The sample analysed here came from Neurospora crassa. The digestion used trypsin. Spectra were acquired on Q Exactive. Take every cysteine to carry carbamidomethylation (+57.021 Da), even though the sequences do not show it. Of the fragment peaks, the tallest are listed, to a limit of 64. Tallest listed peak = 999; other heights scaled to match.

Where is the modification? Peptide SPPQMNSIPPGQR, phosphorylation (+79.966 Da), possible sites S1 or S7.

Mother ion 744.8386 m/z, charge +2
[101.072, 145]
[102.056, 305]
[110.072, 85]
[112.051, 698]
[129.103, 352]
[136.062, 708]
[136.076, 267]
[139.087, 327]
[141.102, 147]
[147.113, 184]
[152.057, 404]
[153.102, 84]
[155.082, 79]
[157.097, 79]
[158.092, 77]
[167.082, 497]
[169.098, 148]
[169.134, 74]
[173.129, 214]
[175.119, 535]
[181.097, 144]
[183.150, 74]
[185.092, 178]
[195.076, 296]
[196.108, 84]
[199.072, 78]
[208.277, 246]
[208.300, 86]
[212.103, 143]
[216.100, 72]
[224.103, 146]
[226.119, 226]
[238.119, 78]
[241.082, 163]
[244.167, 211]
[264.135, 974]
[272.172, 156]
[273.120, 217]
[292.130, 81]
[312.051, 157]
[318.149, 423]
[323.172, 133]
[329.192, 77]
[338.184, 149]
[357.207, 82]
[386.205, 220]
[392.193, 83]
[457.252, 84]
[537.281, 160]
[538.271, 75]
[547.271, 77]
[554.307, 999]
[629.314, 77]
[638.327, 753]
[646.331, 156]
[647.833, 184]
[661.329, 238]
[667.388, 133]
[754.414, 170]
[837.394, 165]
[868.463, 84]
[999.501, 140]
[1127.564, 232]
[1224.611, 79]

The peptide is S[Phospho]PPQMNSIPPGQR; the site is S1. A modification at S1 accounts for y12++ at 661.329, y7 at 754.414 and y10 at 1127.564, whereas one at S7 does not.

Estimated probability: 0.99
Fragment ions: 101.072 is immonium Q, 158.092 is y1-NH3, 167.082 is b2-H3PO4, 175.119 is y1, 264.135 is b3-H3PO4, 323.172 is PPQ internal, 392.193 is b4-H3PO4, 457.252 is y4, 537.281 is y5-NH3, 554.307 is y5, 661.329 is y12++, 667.388 is y6, 754.414 is y7, 837.394 is b8-H3PO4, 868.463 is y8, 999.501 is y9, 1127.564 is y10, 1224.611 is y11